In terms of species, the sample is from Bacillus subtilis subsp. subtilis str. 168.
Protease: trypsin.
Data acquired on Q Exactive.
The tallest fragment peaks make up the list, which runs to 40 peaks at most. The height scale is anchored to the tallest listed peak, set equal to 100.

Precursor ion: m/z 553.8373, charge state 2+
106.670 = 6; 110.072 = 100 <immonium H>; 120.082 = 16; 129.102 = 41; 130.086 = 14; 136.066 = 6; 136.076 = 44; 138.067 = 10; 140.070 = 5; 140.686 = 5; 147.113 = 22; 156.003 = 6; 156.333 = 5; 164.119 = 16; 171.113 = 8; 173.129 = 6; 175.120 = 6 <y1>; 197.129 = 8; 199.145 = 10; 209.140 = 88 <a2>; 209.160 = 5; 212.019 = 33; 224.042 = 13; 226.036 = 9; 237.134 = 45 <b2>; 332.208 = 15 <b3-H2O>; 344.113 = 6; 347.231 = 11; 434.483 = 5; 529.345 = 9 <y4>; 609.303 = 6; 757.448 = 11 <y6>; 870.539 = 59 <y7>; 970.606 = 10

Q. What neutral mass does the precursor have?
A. Mass (neutral) 1105.660 Da, computed as (m/z − 1.00728) × 2.

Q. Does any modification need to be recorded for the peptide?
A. Modifications to report: none.

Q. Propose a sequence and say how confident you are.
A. HVLVEIQIR
Posterior probability: 99%

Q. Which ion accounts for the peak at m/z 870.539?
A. m/z 870.539 = y7; the last 7 residues (LVEIQIR), charge 1+.

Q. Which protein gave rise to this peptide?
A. GTP pyrophosphokinase YjbM (yjbM, O31611), residues 135 to 143.

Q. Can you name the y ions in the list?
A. y1, y4, y6 and y7.

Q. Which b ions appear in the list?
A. b2.